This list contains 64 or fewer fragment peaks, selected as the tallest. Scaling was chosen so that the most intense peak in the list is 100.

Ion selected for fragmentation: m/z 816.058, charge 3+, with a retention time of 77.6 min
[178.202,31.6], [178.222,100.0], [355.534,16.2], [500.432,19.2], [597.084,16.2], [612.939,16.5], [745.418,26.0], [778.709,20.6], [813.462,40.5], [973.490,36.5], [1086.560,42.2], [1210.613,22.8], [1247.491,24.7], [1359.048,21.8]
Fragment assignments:
813.462  y6
973.490  y7 +C(+57.02)
1086.560  y8 +L
1247.491  b11
Possible identities:
#1 NC(+57.02)NHFSSALSEILC(+57.02)GK(+114.04)EIPR, probability 60%
#2 another sequence or form, probability 40%
Measured neutral mass: 2445.152 Da

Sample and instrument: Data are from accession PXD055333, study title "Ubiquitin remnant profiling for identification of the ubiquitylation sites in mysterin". The sample under study is from Homo sapiens. Recorded for this sample: strain: HEK293T; material: cells; genotype: mysterin RING finger and RZ finger mutant (H4014N/H4509A) overexpression; extract: K-ε-GG ubiquitin remnant peptide enrichment. Peptides were generated by digestion with trypsin. Mass spectrometer Orbitrap Fusion Lumos, fragmentation HCD.